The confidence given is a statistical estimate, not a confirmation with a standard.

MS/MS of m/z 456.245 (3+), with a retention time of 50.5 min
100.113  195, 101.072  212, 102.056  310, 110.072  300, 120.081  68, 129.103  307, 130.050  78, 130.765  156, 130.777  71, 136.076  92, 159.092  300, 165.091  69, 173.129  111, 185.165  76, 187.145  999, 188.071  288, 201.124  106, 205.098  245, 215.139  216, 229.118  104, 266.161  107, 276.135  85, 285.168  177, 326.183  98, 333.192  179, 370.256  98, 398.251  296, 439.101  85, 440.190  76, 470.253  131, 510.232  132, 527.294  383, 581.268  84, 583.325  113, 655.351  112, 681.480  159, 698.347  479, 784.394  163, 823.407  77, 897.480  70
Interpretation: RQLEQELHKW
Confidence: near certain
Chemical formula: C61H95N19O17
Calculated monoisotopic mass: 1365.7153 Da
Explained intensity: 41%
Cleavages seen: 8 of 9
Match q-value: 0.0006
Protein match: Microspherule protein 1 (MCRS1, Q96EZ8)
Organism: Homo sapiens
Order not shown by the fragments: R1-Q2
Identified fragments: 205.10 y1, 333.19 y2, 470.25 y3, 285.17 b2, 398.25 b3, 527.29 b4, 655.35 b5, 784.39 b6, 897.48 b7, 823.41 y6-NH3, 370.26 a3, 101.07 imm(Q), 102.06 imm(E), 110.07 imm(H), 159.09 imm(W)

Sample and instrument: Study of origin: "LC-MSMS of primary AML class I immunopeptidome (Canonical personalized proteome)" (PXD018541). Sample source (organism): Homo sapiens. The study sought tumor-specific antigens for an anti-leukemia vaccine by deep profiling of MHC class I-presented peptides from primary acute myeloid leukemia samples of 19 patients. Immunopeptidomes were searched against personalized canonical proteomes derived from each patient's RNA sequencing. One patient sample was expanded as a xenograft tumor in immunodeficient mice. Conditions of this sample: material: leukemic blasts; clinical group: acute myeloid leukemia; extract: MHC class I peptides. Measurement was carried out with no protease digestion. Analysis was carried out on Q Exactive HF.